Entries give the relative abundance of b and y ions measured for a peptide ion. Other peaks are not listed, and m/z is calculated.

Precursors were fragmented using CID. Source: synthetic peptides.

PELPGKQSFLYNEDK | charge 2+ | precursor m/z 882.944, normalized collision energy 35
```text
[262.14]=0.02 (y2)
[340.19]=0.14 (b3)
[391.18]=0.02 (y3)
[419.23]=0.01 (b8++)
[437.24]=0.01 (b4)
[464.72]=0.01 (y7++)
[494.26]=0.01 (b5)
[505.23]=0.10 (y4)
[508.24]=0.01 (y8++)
[549.30]=0.01 (b10++)
[572.27]=0.01 (y9++)
[622.36]=0.04 (b6)
[630.83]=0.01 (b11++)
[636.32]=0.03 (y10++)
[664.83]=0.04 (y11++)
[668.29]=0.16 (y5)
[687.86]=0.01 (b12++)
[713.35]=0.69 (y12++)
[750.41]=0.03 (b7)
[752.38]=0.05 (b13++)
[769.90]=1.00 (y13++)
[781.37]=0.11 (y6)
[809.89]=0.20 (b14++)
[834.42]=0.04 (y14++)
[837.45]=0.04 (b8)
[928.44]=0.08 (y7)
[984.51]=0.06 (b9)
[1015.47]=0.21 (y8)
[1097.60]=0.12 (b10)
[1143.53]=0.19 (y9)
[1260.66]=0.11 (b11)
[1271.63]=0.04 (y10)
[1328.65]=0.08 (y11)
[1374.71]=0.04 (b12)
[1425.70]=0.73 (y12)
[1503.75]=0.06 (b13)
[1538.78]=0.03 (y13)
[1618.77]=0.03 (b14)
[1667.83]=0.01 (y14)
```

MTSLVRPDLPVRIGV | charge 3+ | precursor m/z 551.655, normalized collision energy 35
```text
[175.11]=0.01 (y2)
[233.10]=0.12 (b2)
[272.18]=0.01 (y5++)
[288.19]=0.01 (y3)
[320.13]=0.01 (b3)
[320.71]=0.13 (y6++)
[344.69]=0.02 (b6++)
[377.25]=0.02 (y7++)
[393.22]=0.01 (b7++)
[433.21]=0.02 (b4)
[434.77]=0.01 (y8++)
[444.29]=0.01 (y4)
[450.73]=0.01 (b8++)
[483.29]=0.02 (y9++)
[507.28]=0.09 (b9++)
[532.28]=0.02 (b5)
[543.36]=0.01 (y5)
[555.80]=0.01 (b10++)
[561.34]=0.12 (y10++)
[605.34]=0.01 (b11++)
[610.88]=0.19 (y11++)
[640.41]=0.10 (y6)
[667.42]=0.17 (y12++)
[683.39]=0.01 (b12++)
[688.38]=0.01 (b6)
[710.94]=1.00 (y13++)
[739.93]=0.01 (b13++)
[753.50]=0.04 (y7)
[761.46]=0.33 (y14++)
[768.44]=0.01 (b14++)
[785.43]=0.01 (b7)
[868.53]=0.01 (y8)
[900.46]=0.01 (b8)
[965.58]=0.02 (y9)
[1013.54]=0.02 (b9)
```

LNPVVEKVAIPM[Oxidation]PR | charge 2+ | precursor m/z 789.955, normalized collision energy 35
```text
[228.13]=0.02 (b2)
[272.17]=0.05 (y2)
[325.19]=0.02 (b3)
[400.23]=0.02 (y7++)
[419.21]=0.02 (y3)
[424.26]=0.09 (b4)
[440.27]=0.03 (b8++)
[464.28]=0.01 (y8++)
[516.26]=0.77 (y4)
[523.32]=0.11 (b5)
[528.80]=0.03 (y9++)
[532.33]=0.01 (b10++)
[578.33]=0.05 (y10++)
[580.86]=0.01 (b11++)
[629.34]=0.45 (y5)
[652.37]=0.21 (b6)
[654.37]=0.05 (b12++)
[676.39]=1.00 (y12++)
[700.38]=0.75 (y6)
[733.41]=0.11 (y13++)
[799.45]=0.33 (y7)
[879.53]=0.41 (b8)
[927.54]=0.26 (y8)
[950.57]=0.35 (b9)
[1056.59]=0.29 (y9)
[1063.65]=0.46 (b10)
[1155.66]=0.20 (y10)
[1160.70]=0.02 (b11)
[1254.72]=0.02 (y11)
[1307.74]=0.02 (b12)
[1351.78]=0.05 (y12)
[1404.79]=0.01 (b13)
```

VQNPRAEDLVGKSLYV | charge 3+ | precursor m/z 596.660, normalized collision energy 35
```text
[228.13]=0.07 (b2)
[281.15]=0.04 (y2)
[298.17]=0.03 (b5++)
[305.18]=0.01 (y5++)
[342.18]=0.07 (b3)
[383.23]=0.28 (y7++)
[394.23]=0.02 (y3)
[398.21]=0.04 (b7++)
[439.23]=0.06 (b4)
[455.72]=0.07 (b8++)
[481.27]=0.54 (y4)
[497.28]=0.30 (y9++)
[512.26]=0.28 (b9++)
[561.80]=0.55 (b10++)
[561.81]=0.55 (y10++)
[590.31]=0.07 (b11++)
[597.32]=0.01 (y11++)
[609.36]=0.04 (y5)
[654.36]=0.07 (b12++)
[666.37]=0.28 (b6)
[666.38]=0.28 (y6)
[675.37]=0.03 (y12++)
[723.90]=0.25 (y13++)
[754.41]=0.22 (b14++)
[765.45]=0.26 (y7)
[780.92]=0.88 (y14++)
[795.41]=0.06 (b7)
[835.95]=1.00 (b15++)
[844.95]=0.11 (y15++)
[878.53]=0.04 (y8)
[910.44]=0.03 (b8)
[993.56]=0.02 (y9)
[1023.52]=0.16 (b9)
[1122.59]=0.04 (b10)
[1122.60]=0.04 (y10)
[1193.64]=0.01 (y11)
```

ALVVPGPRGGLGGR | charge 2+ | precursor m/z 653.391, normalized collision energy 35
```text
[185.13]=0.08 (b2)
[232.14]=0.04 (y2)
[284.20]=0.79 (b3)
[289.16]=0.03 (y3)
[383.27]=0.15 (b4)
[385.23]=0.10 (y8++)
[402.25]=0.07 (y4)
[413.74]=0.06 (y9++)
[424.26]=0.07 (b9++)
[459.27]=0.09 (y5)
[462.26]=1.00 (y10++)
[480.32]=0.11 (b5)
[509.31]=0.09 (b11++)
[511.80]=0.37 (y11++)
[516.29]=0.37 (y6)
[537.34]=0.09 (b6)
[561.33]=0.36 (y12++)
[566.34]=0.32 (b13++)
[634.39]=0.11 (b7)
[672.39]=0.03 (y7)
[769.44]=0.06 (y8)
[790.49]=0.14 (b8)
[826.46]=0.10 (y9)
[847.51]=0.08 (b9)
[904.54]=0.09 (b10)
[923.52]=0.64 (y10)
[1017.62]=0.07 (b11)
[1022.59]=0.11 (y11)
[1074.64]=0.08 (b12)
[1121.65]=0.05 (y12)
[1131.66]=0.45 (b13)
```

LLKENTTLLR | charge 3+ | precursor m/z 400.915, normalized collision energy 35
```text
[175.12]=0.14 (y1)
[201.15]=0.02 (y3++)
[227.18]=0.17 (b2)
[251.67]=0.06 (y4++)
[288.20]=0.21 (y2)
[299.68]=0.01 (b5++)
[302.19]=0.02 (y5++)
[350.21]=0.09 (b6++)
[355.27]=0.02 (b3)
[359.22]=0.01 (y6++)
[401.29]=0.03 (y3)
[423.74]=0.01 (y7++)
[457.27]=0.03 (b8++)
[484.31]=0.01 (b4)
[487.79]=1.00 (y8++)
[502.33]=0.25 (y4)
[513.81]=0.01 (b9++)
[544.33]=0.54 (y9++)
[598.36]=0.03 (b5)
[603.38]=0.01 (y5)
[699.40]=0.05 (b6)
[717.43]=0.01 (y6)
[800.45]=0.02 (b7)
[846.47]=0.01 (y7)
[913.54]=0.01 (b8)
```

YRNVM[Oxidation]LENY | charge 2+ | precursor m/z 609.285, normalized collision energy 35
```text
[182.08]=0.09 (y1)
[267.15]=0.01 (b4++)
[296.12]=0.34 (y2)
[320.17]=0.05 (b2)
[340.66]=0.03 (b5++)
[397.20]=0.04 (b6++)
[425.17]=0.11 (y3)
[434.21]=0.03 (b3)
[461.73]=0.23 (b7++)
[518.75]=1.00 (b8++)
[527.75]=0.13 (y8++)
[533.28]=0.14 (b4)
[538.25]=0.32 (y4)
[680.32]=0.39 (b5)
[685.29]=0.07 (y5)
[784.35]=0.02 (y6)
[793.40]=0.36 (b6)
[898.40]=0.05 (y7)
[922.45]=0.79 (b7)
[1036.49]=0.20 (b8)
[1054.50]=0.01 (y8)
```

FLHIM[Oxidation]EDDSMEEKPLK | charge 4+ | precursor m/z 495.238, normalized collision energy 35
```text
[147.11]=0.02 (y1)
[179.13]=0.01 (y3++)
[205.47]=0.01 (y5+++)
[243.18]=0.10 (y4++)
[248.48]=0.01 (y6+++)
[256.15]=0.01 (b4++)
[260.20]=0.03 (y2)
[261.16]=0.05 (b2)
[307.70]=0.05 (y5++)
[321.17]=0.01 (y8+++)
[329.67]=0.09 (b5++)
[357.25]=0.09 (y3)
[372.22]=0.05 (y6++)
[394.19]=0.07 (b6++)
[397.86]=0.49 (y10+++)
[398.22]=0.49 (b3)
[437.74]=0.10 (y7++)
[440.87]=0.03 (y11+++)
[451.71]=0.18 (b7++)
[481.25]=0.24 (y8++)
[485.34]=0.05 (y4)
[509.22]=0.06 (b8++)
[511.30]=0.06 (b4)
[527.58]=0.11 (y13+++)
[538.77]=0.37 (y9++)
[541.23]=0.01 (b13+++)
[552.74]=0.07 (b9++)
[573.26]=0.60 (y14+++)
[573.58]=0.60 (b14+++)
[596.28]=0.33 (y10++)
[610.96]=1.00 (y15+++)
[611.28]=1.00 (b15+++)
[614.39]=0.11 (y5)
[618.26]=0.08 (b10++)
[658.34]=0.08 (b5)
[660.80]=0.40 (y11++)
[682.78]=0.03 (b11++)
[734.32]=0.07 (y12++)
[743.43]=0.09 (y6)
[747.30]=0.15 (b12++)
[787.38]=0.02 (b6)
[790.86]=0.06 (y13++)
[811.35]=0.03 (b13++)
[859.39]=0.02 (y14++)
[859.87]=0.02 (b14++)
[874.47]=0.01 (y7)
[902.41]=0.01 (b7)
[916.42]=0.01 (b15++)
[961.50]=0.01 (y8)
[1017.43]=0.01 (b8)
[1076.53]=0.01 (y9)
[1104.47]=0.03 (b9)
[1191.56]=0.01 (y10)
[1235.51]=0.01 (b10)
[1364.55]=0.01 (b11)
[1493.59]=0.01 (b12)
```

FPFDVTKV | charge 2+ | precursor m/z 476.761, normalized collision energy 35
```text
[245.13]=0.14 (b2)
[246.18]=0.05 (y2)
[281.17]=0.01 (y5++)
[347.23]=0.05 (y3)
[354.70]=0.08 (y6++)
[392.20]=0.04 (b3)
[403.23]=1.00 (y7++)
[418.22]=0.04 (b7++)
[446.30]=0.11 (y4)
[507.22]=0.06 (b4)
[561.32]=0.14 (y5)
[606.29]=0.04 (b5)
[707.34]=0.14 (b6)
[708.39]=0.49 (y6)
[805.45]=0.14 (y7)
[835.43]=0.11 (b7)
```

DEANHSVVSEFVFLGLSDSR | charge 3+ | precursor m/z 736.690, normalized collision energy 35
```text
[245.08]=0.01 (b2)
[262.15]=0.17 (y2)
[284.11]=0.01 (b5++)
[316.11]=0.01 (b3)
[327.63]=0.01 (b6++)
[374.20]=0.01 (y7++)
[377.16]=0.38 (b7++)
[377.18]=0.38 (y3)
[426.70]=0.01 (b8++)
[430.16]=0.01 (b4)
[447.74]=0.04 (y8++)
[464.21]=0.38 (y4)
[470.21]=0.01 (b9++)
[534.73]=0.01 (b10++)
[567.22]=0.02 (b5)
[570.81]=0.01 (y10++)
[577.29]=0.27 (y5)
[608.27]=0.13 (b11++)
[634.32]=1.00 (y6)
[635.33]=0.25 (y11++)
[654.25]=0.01 (b6)
[657.80]=0.28 (b12++)
[678.84]=0.01 (y12++)
[728.38]=0.06 (y13++)
[731.34]=0.01 (b13++)
[747.40]=0.09 (y7)
[753.32]=0.02 (b7)
[787.88]=0.83 (b14++)
[816.39]=0.43 (b15++)
[821.43]=0.01 (y15++)
[852.38]=0.06 (b8)
[889.96]=0.01 (y16++)
[894.47]=0.18 (y8)
[946.98]=0.01 (y17++)
[973.96]=0.22 (b18++)
[982.50]=0.01 (y18++)
[993.54]=0.04 (y9)
[1017.48]=0.08 (b19++)
[1047.02]=0.01 (y19++)
[1068.46]=0.02 (b10)
[1140.60]=0.01 (y10)
[1215.53]=0.02 (b11)
[1269.65]=0.01 (y11)
[1314.60]=0.04 (b12)
[1461.66]=0.01 (b13)
```

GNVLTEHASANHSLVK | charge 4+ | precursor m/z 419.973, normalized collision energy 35
```text
[147.11]=0.01 (y1)
[172.07]=0.35 (b2)
[180.14]=0.01 (y3++)
[195.12]=0.01 (y5+++)
[223.65]=0.01 (y4++)
[233.14]=0.01 (y6+++)
[271.14]=0.25 (b3)
[292.18]=0.01 (y5++)
[309.51]=0.01 (y9+++)
[349.20]=0.02 (y6++)
[355.19]=0.01 (y10+++)
[359.27]=0.01 (y3)
[376.19]=0.01 (b7++)
[384.22]=0.06 (b4)
[384.72]=0.06 (y7++)
[411.71]=1.00 (b8++)
[431.89]=0.02 (y12+++)
[440.21]=0.01 (b13+++)
[446.30]=0.02 (y4)
[455.22]=0.01 (b9++)
[463.76]=0.35 (y9++)
[469.58]=0.04 (y13+++)
[477.90]=0.01 (b14+++)
[485.27]=0.01 (b5)
[490.74]=0.01 (b10++)
[510.93]=0.01 (b15+++)
[532.29]=0.12 (y10++)
[540.62]=0.01 (y15+++)
[583.36]=0.01 (y5)
[596.81]=0.02 (y11++)
[614.31]=0.01 (b6)
[616.29]=0.01 (b12++)
[647.33]=0.12 (y12++)
[659.81]=0.01 (b13++)
[697.40]=0.01 (y6)
[716.35]=0.01 (b14++)
[753.41]=0.01 (y14++)
[768.44]=0.01 (y7)
[822.41]=0.01 (b8)
[855.47]=0.01 (y8)
[909.44]=0.01 (b9)
[926.51]=0.01 (y9)
[1063.56]=0.01 (y10)
```

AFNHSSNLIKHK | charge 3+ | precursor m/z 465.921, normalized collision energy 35
```text
[147.11]=0.07 (y1)
[219.11]=0.22 (b2)
[263.18]=0.02 (y4++)
[279.13]=0.01 (b5++)
[284.17]=0.18 (y2)
[319.72]=0.06 (y5++)
[333.16]=0.04 (b3)
[376.74]=0.03 (y6++)
[379.66]=0.06 (b7++)
[412.27]=0.26 (y3)
[420.26]=0.03 (y7++)
[436.21]=0.53 (b8++)
[470.21]=0.02 (b4)
[492.75]=0.06 (b9++)
[525.35]=0.30 (y4)
[532.30]=0.33 (y9++)
[556.80]=0.03 (b10++)
[557.25]=0.11 (b5)
[589.33]=1.00 (y10++)
[625.33]=0.44 (b11++)
[638.43]=0.06 (y5)
[644.28]=0.04 (b6)
[662.86]=0.09 (y11++)
[752.48]=0.01 (y6)
[758.32]=0.23 (b7)
[839.51]=0.01 (y7)
[871.41]=0.20 (b8)
[926.54]=0.02 (y8)
[984.49]=0.10 (b9)
[1112.58]=0.06 (b10)
```